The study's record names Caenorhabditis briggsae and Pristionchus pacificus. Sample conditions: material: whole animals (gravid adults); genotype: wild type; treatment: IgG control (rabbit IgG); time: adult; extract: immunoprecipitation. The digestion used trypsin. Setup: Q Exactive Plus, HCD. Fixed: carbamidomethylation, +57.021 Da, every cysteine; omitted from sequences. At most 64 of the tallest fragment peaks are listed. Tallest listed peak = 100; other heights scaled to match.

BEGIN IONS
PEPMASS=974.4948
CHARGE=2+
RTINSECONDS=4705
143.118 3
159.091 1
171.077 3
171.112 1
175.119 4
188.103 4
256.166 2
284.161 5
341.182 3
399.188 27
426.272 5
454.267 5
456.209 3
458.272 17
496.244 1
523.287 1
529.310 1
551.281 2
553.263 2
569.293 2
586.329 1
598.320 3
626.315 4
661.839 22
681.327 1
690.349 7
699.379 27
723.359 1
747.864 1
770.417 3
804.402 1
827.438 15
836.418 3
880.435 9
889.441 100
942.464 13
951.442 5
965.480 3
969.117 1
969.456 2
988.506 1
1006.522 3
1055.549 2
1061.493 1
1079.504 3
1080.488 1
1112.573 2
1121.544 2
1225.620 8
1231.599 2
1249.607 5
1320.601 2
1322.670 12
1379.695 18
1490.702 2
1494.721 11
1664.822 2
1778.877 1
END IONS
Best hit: GLP[Oxidation]GLDGPP[Oxidation]GLDGAP[Oxidation]GAP[Oxidation]GLR
How sure: more likely than not, 75%
Runners-up: -
Identified fragments: {"y1": 175.12, "y4": 458.27, "y5": 529.31, "y6": 586.33, "y7": 699.38, "y8": 770.42, "y9": 827.44, "y10": 942.46, "y11": 1055.55, "y12": 1112.57, "y13": 1225.62, "y14": 1322.67, "y14++": 661.84, "y15": 1379.70, "y15++": 690.35, "y16": 1494.72, "y16++": 747.86, "y17++": 804.40, "y18": 1664.82, "y19++": 889.44, "b2": 171.11, "b3": 284.16, "b4": 341.18, "b5": 454.27, "b6": 569.29, "b7": 626.32, "b9": 836.42, "b11": 1006.52, "b12": 1121.54, "b14": 1249.61, "b17": 1490.70, "y19-H2O++": 880.44, "b6-H2O": 551.28, "b11-H2O": 988.51, "b14-H2O": 1231.60, "a2": 143.12, "a3": 256.17, "a5": 426.27, "a7": 598.32, "p-H2O++": 965.48, "int(P[Oxidation]G)": 171.08, "int(P[Oxidation]GLD)": 399.19, "int(P[Oxidation]GLDG)": 456.21, "int(PP[Oxidation]GLD)": 496.24, "int(P[Oxidation]GLDGP)": 553.26}